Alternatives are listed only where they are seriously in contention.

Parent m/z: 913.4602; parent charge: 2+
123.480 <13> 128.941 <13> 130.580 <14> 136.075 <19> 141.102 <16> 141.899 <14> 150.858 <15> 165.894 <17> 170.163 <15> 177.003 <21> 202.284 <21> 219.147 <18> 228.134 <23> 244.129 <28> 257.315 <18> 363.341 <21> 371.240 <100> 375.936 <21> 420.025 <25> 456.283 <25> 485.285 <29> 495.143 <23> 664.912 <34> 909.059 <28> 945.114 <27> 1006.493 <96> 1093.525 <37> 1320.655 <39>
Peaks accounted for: 371.240 = y3+ +PVR; 485.285 = y4+ +N; 1006.493 = y9+; 1093.525 = y10+ +S; 1320.655 = y12+ +LN; 228.134 = internal LN; 244.129 = internal SGV; 136.075 = imm Y
Sequence: VYSGVLNSGDSVYNPVR, high
PTMs: none
Chemical formula: C80H124N22O27
Theoretical neutral mass: 1824.9006 Da
Precursor error: +2.9 ppm
Share of listed intensity explained: 48%
Species: Candidatus Thiodictyon

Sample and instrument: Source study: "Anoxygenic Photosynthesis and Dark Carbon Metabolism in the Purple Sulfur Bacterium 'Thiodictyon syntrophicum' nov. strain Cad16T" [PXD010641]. Sample source (organism): Candidatus Thiodictyon syntrophicum str. Cad16. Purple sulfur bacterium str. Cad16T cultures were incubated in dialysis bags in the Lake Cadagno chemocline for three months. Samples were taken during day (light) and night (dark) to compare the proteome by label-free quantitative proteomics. The sample: strain: Cad16T; genome: GCA_002813775.1; material: cells from in situ dialysis bag culture; medium: autotrophic Pfennig's medium II; setting: Lake Cadagno chemocline, in situ. Enzymatic digestion was performed using trypsin. MS2 spectra: HCD, acquired on Q Exactive.